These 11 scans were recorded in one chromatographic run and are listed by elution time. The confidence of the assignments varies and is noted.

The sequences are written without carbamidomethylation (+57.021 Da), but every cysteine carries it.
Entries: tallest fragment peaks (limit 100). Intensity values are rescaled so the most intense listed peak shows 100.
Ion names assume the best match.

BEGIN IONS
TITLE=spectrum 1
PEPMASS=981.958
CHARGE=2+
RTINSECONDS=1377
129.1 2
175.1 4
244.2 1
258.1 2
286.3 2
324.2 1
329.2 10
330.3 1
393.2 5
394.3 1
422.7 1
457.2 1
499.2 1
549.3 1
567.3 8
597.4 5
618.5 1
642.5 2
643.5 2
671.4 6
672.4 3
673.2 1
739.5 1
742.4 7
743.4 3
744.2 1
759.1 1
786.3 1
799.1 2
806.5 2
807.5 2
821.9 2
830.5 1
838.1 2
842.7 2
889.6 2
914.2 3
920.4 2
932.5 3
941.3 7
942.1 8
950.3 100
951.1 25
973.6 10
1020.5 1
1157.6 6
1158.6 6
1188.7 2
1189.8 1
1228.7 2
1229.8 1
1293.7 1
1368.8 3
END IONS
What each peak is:
y1 +R: 175.1
y3 +AM(+15.99): 393.2
y8: 806.5
b6: 671.4
b11: 1157.6
y3 13C: 394.3
b6 13C: 672.4
Possible identities:
1. WVGRGDKEGGDGAAVDAM(+15.99)R: 90%
Cleavages seen: 4 of 18
Protein's organism: Mycolicibacterium smegmatis
Neutral mass: 1961.901 Da

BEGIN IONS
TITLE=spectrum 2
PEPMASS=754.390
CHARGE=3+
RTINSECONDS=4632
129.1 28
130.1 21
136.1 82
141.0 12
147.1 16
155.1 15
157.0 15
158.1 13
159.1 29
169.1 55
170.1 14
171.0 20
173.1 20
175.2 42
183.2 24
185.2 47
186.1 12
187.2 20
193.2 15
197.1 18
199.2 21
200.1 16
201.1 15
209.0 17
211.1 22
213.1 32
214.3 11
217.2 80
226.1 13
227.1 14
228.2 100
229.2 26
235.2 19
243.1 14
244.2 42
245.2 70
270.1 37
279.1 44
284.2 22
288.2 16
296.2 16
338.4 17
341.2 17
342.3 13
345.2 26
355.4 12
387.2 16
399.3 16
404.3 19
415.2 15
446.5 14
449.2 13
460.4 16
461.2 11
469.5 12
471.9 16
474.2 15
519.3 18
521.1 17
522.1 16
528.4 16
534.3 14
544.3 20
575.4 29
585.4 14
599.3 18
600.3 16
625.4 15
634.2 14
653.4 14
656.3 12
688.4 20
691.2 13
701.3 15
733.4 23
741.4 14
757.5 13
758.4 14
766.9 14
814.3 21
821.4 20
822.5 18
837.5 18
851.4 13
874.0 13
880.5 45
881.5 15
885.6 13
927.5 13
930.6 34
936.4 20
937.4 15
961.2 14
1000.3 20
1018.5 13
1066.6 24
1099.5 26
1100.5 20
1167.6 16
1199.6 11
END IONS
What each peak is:
y1 +R: 175.2
y3 +AV: 345.2
y4 +E: 474.2
y5 +T: 575.4
y6 +L: 688.4
y9 +GGQ: 930.6
y18²⁺: 961.2
b2 +LV: 213.1
b3 +G: 270.1
b4 +A: 341.2
a2: 185.2
imm Y: 136.1
Possible identities:
1. LVGAPPGYIGYDQGGQLTEAVR: 90%
Cleavages seen: 9 of 21
Protein's organism: Mycolicibacterium smegmatis
Neutral mass: 2260.148 Da

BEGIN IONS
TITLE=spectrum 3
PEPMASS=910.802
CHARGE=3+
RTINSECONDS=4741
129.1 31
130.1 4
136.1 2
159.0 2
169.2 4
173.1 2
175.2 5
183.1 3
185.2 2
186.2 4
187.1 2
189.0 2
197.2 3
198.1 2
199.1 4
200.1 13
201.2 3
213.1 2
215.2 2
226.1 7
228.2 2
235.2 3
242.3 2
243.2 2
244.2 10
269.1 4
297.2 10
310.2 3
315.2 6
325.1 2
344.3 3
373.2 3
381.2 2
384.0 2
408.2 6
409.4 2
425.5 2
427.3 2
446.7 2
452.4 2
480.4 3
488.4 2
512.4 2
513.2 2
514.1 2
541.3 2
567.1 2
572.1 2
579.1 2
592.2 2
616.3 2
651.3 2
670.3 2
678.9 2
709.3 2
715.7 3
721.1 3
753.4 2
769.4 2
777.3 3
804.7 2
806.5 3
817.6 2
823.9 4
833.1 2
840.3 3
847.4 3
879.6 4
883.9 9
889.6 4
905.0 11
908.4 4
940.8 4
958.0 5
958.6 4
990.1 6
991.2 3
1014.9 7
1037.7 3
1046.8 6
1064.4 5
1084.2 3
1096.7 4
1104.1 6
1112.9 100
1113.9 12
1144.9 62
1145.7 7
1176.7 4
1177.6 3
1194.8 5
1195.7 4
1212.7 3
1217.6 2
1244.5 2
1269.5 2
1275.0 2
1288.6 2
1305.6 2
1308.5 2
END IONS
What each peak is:
y1 +R: 175.2
y3 +PT: 373.2
y16²⁺: 940.8
y17²⁺ +V: 990.1
y18²⁺ +I: 1046.8
y20²⁺ +PV: 1144.9
b2 +EN: 244.2
b3 +A: 315.2
b2-H2O: 226.1
b3-H2O: 297.2
Possible identities:
1. ENAKPVIVATQMLESM(+15.99)IENSRPTR: 65%
2. ENAKPVIVATQM(+15.99)LESMIENSRPTR: 35%
Protein's organism: Mycolicibacterium smegmatis
Neutral mass: 2729.384 Da

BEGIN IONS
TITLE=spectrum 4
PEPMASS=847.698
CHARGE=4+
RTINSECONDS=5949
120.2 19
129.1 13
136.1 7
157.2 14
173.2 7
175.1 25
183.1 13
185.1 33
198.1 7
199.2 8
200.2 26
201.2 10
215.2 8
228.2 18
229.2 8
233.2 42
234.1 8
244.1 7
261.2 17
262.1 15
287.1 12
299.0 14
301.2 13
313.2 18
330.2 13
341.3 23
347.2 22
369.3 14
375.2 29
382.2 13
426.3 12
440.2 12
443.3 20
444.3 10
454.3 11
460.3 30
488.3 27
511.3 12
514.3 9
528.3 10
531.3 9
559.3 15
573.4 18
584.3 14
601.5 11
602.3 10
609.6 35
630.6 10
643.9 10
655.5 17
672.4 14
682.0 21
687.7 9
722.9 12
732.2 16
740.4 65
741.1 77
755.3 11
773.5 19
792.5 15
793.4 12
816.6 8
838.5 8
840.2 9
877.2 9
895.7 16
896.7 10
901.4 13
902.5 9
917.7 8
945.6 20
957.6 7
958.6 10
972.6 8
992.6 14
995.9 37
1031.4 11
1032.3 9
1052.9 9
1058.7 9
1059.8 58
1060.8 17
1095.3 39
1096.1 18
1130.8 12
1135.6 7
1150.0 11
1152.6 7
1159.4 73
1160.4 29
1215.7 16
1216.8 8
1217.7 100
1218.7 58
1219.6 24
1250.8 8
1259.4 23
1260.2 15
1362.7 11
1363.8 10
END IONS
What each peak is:
y1 +R: 175.1
y4 +YFV: 584.3
y5 +A: 655.5
y6 +H: 792.5
y8 +SL: 992.6
y10 +PQ: 1217.7
y10²⁺: 609.6
y16³⁺: 630.6
y17²⁺ +T: 995.9
y18²⁺ +A: 1031.4
y19²⁺ +G: 1059.8
y20²⁺ +A: 1095.3
y21²⁺ +A: 1130.8
y22²⁺ +G: 1159.4
y23²⁺ +L: 1215.7
y24²⁺ +S: 1259.4
b2 +LF: 261.2
b4 +GG: 375.2
b5 +L: 488.3
b6 +I: 601.5
b7 +A: 672.4
b10 +AQS: 958.6
b21²⁺: 972.6
y1-H2O: 157.2
a2: 233.2
imm F: 120.2
imm Y: 136.1
y10 13C: 1218.7
Possible identities:
1. LFGGLIAAQSLGAAGATVDDDKVPQSLHAYFVR: 99%
Cleavages seen: 21 of 32
Protein's organism: Mycolicibacterium smegmatis
Neutral mass: 3386.763 Da

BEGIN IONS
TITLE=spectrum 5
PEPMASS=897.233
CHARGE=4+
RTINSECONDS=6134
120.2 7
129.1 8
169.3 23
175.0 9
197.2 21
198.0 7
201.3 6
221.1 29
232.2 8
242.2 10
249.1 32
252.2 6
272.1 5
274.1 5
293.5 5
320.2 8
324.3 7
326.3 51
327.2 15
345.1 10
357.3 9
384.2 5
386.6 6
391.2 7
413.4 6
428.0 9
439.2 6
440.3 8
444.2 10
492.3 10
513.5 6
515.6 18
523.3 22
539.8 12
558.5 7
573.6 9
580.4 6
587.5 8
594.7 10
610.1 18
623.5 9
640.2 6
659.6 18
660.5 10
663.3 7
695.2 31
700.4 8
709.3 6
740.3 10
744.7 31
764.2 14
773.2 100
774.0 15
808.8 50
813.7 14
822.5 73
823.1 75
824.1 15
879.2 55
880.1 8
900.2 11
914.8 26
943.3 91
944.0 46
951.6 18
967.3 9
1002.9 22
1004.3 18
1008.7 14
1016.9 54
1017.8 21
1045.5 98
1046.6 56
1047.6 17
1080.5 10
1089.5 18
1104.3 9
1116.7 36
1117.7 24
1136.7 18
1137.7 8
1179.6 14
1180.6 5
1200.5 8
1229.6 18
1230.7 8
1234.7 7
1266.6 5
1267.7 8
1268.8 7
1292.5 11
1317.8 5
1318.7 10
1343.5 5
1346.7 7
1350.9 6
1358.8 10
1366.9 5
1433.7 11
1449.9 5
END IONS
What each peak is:
y1 +R: 175.0
y3 +WM: 492.3
y9: 1045.5
y9²⁺: 523.3
y10 +A: 1116.7
y11 +I: 1229.6
y12 +E: 1358.8
b7²⁺: 320.2
b9²⁺ +AA: 391.2
b11 +GI: 951.6
b12 +G: 1008.7
b13²⁺ +H: 573.6
b15 +GD: 1317.8
b15²⁺: 659.6
b16²⁺ +A: 695.2
b17²⁺ +V: 744.7
b18²⁺ +G: 773.2
b19²⁺ +V: 822.5
b20²⁺ +L: 879.2
b21²⁺ +A: 914.8
b22²⁺ +G: 943.3
b23²⁺ +F: 1016.9
b26²⁺ +PVE: 1179.6
b2-H2O: 252.2
a1: 129.1
a2: 242.2
imm F: 120.2
y9 13C: 1046.6
y10 13C: 1117.7
y11 13C: 1230.7
Possible identities:
1. RIAGGLAAAGIGHGDAVGVLAGFPVEIAPTAQGVWMR: 98%
Cleavages seen: 20 of 36
Protein's organism: Mycolicibacterium smegmatis
Neutral mass: 3584.903 Da

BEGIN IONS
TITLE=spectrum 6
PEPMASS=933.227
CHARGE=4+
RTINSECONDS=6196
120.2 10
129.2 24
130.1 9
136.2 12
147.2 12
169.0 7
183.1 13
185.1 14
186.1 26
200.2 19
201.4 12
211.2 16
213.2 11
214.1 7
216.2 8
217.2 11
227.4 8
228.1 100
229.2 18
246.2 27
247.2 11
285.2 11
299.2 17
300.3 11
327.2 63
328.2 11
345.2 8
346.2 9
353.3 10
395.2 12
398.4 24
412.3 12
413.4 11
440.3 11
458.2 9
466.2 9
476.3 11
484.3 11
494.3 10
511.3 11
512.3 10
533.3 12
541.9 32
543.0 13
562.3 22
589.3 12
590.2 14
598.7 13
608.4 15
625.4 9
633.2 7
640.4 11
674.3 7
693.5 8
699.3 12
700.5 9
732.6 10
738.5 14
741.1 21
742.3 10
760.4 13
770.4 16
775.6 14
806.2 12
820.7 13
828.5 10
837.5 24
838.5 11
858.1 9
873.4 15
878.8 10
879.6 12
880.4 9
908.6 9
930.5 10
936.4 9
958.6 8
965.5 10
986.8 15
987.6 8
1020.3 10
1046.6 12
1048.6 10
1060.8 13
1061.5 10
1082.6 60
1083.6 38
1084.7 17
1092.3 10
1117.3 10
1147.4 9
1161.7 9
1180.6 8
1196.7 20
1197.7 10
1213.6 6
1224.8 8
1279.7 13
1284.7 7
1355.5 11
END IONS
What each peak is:
y1 +K: 147.2
y2 +V: 246.2
y6: 562.3
y7 +H: 699.3
y8 +A: 770.4
y11 +PSQ: 1082.6
y11²⁺: 541.9
y12 +N: 1196.7
y20²⁺: 1060.8
y23²⁺ +SQI: 1224.8
b2 +LN: 228.1
b3 +V: 327.2
b4 +L: 440.3
b5 +A: 511.3
b6 +N: 625.4
b7 +I: 738.5
b8 +V: 837.5
b15²⁺: 806.2
b2-NH3: 211.2
b5-NH3: 494.3
a2: 200.2
a3: 299.2
a4: 412.3
imm F: 120.2
imm Y: 136.2
b8 13C: 838.5
y11 13C: 1083.6
y12 13C: 1197.7
Possible identities:
1. LNVLANIVGKPYSQIFSEFEGNLNPSQAHGSGDVK: 99%
Cleavages seen: 16 of 34
Protein's organism: Mycolicibacterium smegmatis
Neutral mass: 3728.879 Da

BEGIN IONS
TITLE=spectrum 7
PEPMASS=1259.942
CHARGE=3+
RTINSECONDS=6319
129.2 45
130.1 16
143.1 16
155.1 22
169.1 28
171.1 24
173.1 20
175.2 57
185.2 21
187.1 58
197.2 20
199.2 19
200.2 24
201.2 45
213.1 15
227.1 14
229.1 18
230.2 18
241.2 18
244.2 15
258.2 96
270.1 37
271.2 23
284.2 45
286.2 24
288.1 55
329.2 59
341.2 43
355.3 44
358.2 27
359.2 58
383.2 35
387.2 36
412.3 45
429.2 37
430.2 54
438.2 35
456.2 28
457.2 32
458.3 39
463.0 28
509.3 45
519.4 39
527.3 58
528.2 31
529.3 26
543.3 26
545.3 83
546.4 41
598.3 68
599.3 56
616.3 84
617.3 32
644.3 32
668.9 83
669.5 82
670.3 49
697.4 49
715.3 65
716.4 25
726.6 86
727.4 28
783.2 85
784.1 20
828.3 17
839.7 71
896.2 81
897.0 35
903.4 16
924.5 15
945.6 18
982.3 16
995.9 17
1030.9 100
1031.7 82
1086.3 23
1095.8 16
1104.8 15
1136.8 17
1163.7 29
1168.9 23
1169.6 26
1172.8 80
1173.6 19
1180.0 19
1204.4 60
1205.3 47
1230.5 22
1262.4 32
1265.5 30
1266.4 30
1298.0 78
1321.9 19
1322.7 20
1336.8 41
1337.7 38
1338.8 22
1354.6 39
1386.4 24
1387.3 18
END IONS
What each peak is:
y1 +R: 175.2
y4 +TIR: 545.3
y7 +YTD: 924.5
y7²⁺: 463.0
y12: 1336.8
y18²⁺: 982.3
y19²⁺ +P: 1030.9
y22²⁺ +AM(+15.99)E: 1204.4
b2 +AG: 129.2
b3 +E: 258.2
b4 +A: 329.2
b5 +T: 430.2
b7 +DA: 616.3
b8 +V: 715.3
b9 +I: 828.3
y20-H2O²⁺: 1086.3
b6-H2O: 527.3
b7-H2O: 598.3
b8-H2O: 697.4
a3: 230.2
b7 13C: 617.3
b8 13C: 716.4
y12 13C: 1337.7
Possible identities:
1. AGEATDAVIDELADAM(+15.99)EPGDIIIDGGNALYTDTIRR: 99%
Cleavages seen: 14 of 35
Protein's organism: Mycolicibacterium smegmatis
Neutral mass: 3776.804 Da

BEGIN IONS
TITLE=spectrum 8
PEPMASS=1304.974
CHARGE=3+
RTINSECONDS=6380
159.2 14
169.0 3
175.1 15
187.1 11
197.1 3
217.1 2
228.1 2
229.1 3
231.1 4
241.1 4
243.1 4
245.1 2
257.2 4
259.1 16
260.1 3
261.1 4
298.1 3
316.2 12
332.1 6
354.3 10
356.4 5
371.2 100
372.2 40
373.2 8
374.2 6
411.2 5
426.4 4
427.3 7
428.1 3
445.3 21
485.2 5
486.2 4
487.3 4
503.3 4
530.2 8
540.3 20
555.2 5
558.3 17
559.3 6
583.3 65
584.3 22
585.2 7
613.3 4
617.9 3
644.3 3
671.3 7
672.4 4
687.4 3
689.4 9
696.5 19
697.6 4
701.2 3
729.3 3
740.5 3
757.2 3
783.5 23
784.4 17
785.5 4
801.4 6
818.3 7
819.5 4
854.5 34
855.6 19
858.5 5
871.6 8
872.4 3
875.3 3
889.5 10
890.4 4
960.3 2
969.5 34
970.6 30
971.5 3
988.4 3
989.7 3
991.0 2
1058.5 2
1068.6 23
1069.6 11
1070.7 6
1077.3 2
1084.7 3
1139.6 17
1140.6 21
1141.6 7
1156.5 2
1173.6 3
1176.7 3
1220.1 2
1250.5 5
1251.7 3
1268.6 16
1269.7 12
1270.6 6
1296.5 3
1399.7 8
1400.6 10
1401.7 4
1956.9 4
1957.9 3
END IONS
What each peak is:
y1 +R: 175.1
y3²⁺ +MS: 197.1
y7: 854.5
b2 +LE: 243.1
b4 +AG: 371.2
b10: 969.5
b18²⁺: 871.6
y17-NH3: 1956.9
b23-H2O²⁺: 1140.6
y6 or a8: 783.5
y7 13C: 855.6
y17-NH3 13C: 1957.9
Possible identities:
1. LEAGAQQISAGDYGVALPVVSRDEFGDLTVAFNEMSR: 85%
Cleavages seen: 7 of 36
Neutral mass: 3911.900 Da

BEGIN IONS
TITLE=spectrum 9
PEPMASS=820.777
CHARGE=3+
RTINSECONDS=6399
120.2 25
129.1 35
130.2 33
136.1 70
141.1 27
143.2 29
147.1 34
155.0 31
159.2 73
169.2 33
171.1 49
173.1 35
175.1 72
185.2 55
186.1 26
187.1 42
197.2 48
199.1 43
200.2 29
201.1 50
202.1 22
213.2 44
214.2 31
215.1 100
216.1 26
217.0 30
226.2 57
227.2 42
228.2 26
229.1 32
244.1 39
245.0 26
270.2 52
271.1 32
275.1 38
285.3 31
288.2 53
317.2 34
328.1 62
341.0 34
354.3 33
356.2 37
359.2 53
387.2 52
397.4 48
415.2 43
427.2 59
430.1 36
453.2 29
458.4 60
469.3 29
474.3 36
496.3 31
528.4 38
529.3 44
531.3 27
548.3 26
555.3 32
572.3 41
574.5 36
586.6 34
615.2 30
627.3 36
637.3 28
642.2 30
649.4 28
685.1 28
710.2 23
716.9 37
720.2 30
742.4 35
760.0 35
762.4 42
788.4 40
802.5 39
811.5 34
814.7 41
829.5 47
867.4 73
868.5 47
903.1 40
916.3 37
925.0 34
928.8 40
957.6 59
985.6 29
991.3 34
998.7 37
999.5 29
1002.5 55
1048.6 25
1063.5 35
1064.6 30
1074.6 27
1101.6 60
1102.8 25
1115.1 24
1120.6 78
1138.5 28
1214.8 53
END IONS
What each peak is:
y1 +R: 175.1
y2 +L: 288.2
y3 +A: 359.2
y4 +D: 474.3
y5 +Y: 637.3
y7 +MV: 867.4
y9 +PV: 1063.5
y10 +G: 1120.6
b2 +IT: 215.1
b4 +TV: 415.2
y2-H2O: 270.2
a2: 187.1
imm Y: 136.1
y7 13C: 868.5
y9 13C: 1064.6
Possible identities:
1. ITTVVNIGIGGSDLGPVMVYDALR: 90%
Cleavages seen: 10 of 23
Protein's organism: Mycolicibacterium smegmatis
Neutral mass: 2459.309 Da

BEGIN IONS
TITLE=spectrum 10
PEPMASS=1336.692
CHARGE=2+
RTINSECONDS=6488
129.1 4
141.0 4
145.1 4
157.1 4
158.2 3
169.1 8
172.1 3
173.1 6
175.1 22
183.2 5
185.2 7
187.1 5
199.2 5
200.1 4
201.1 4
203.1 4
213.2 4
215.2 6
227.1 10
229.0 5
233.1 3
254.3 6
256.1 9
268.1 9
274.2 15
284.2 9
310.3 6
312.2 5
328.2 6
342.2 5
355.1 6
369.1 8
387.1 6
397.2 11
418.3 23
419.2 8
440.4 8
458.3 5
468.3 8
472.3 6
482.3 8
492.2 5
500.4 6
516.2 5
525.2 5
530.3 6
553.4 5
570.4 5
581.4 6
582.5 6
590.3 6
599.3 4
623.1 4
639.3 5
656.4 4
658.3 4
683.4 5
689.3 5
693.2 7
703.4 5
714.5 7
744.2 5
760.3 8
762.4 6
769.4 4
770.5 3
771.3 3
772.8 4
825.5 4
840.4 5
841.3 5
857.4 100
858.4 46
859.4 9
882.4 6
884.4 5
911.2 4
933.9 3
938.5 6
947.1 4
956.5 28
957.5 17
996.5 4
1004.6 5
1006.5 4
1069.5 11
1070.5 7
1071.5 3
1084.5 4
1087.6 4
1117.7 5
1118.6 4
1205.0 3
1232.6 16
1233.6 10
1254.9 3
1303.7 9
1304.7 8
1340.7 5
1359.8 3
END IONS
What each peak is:
y1 +R: 175.1
y4 +AGD: 418.3
y6 +GD: 590.3
y7 +L: 703.4
y8 +G: 760.3
y9 +P: 857.4
y10 +V: 956.5
y11 +I: 1069.5
y12 +Y: 1232.6
y13 +A: 1303.7
b2 +LI: 227.1
b3 +T: 328.2
b5 +AT: 500.4
b6 +V: 599.3
b7 +D: 714.5
y1-H2O: 157.1
y5-NH3: 516.2
y9-NH3: 840.4
y10-H2O: 938.5
b3-H2O: 310.3
b5-H2O: 482.3
b6-H2O: 581.4
b8-H2O: 825.5
b9-H2O: 882.4
a2: 199.2
a5: 472.3
y4 13C: 419.2
y9 13C: 858.4
y10 13C: 957.5
y11 13C: 1070.5
y12 13C: 1233.6
y13 13C: 1304.7
Possible identities:
1. LITATVDEGLNEIAYIVPGLGDAGDR: 99%
Cleavages seen: 15 of 25
Protein's organism: Mycolicibacterium smegmatis
Neutral mass: 2671.369 Da

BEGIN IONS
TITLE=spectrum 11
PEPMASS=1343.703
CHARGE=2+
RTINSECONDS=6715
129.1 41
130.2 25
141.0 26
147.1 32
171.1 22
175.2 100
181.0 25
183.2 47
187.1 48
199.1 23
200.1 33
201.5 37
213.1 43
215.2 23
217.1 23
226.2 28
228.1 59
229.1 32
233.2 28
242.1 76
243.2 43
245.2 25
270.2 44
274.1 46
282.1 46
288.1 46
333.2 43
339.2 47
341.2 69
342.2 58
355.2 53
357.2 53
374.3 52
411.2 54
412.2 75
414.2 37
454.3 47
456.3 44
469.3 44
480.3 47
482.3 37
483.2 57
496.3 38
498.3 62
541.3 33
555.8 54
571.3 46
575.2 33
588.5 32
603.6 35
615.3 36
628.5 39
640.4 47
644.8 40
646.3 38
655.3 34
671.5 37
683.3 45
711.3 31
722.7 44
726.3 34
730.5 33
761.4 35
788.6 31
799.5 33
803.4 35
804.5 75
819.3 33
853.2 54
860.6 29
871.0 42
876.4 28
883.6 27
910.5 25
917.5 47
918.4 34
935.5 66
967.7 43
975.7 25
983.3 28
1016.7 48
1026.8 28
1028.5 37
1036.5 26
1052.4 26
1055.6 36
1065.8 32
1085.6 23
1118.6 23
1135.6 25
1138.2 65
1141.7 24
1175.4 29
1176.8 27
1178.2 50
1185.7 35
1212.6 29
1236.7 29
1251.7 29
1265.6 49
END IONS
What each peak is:
y1 +R: 175.2
y6: 804.5
y7 +I: 917.5
y8 +V: 1016.7
y14²⁺: 860.6
y20²⁺: 1138.2
b2 +GL: 171.1
b4 +IQ: 412.2
b10: 967.7
y7 13C: 918.4
Possible identities:
1. GLIQVAANEALDNLTFVINCNLQR: 90%
Cleavages seen: 7 of 23
Protein's organism: Mycolicibacterium smegmatis
Neutral mass: 2685.391 Da

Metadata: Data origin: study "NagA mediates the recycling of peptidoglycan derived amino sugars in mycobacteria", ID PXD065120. Biological source: Mycolicibacterium smegmatis. Whole-cell proteomics of Mycobacterium smegmatis wild type and a nagA deletion mutant grown in 7H9 medium to mid-exponential phase. The study asks how loss of the GlcNAc-6-P deacetylase NagA changes cell wall related protein abundance. Conditions of this sample: material: whole cells; medium: Middlebrook 7H9; time: mid-exponential phase (OD600 0.8); genotype: wild type. Digestion was done with trypsin. Acquisition instrument: Orbitrap Fusion. Expect fragment mass errors of up to 0.5 m/z.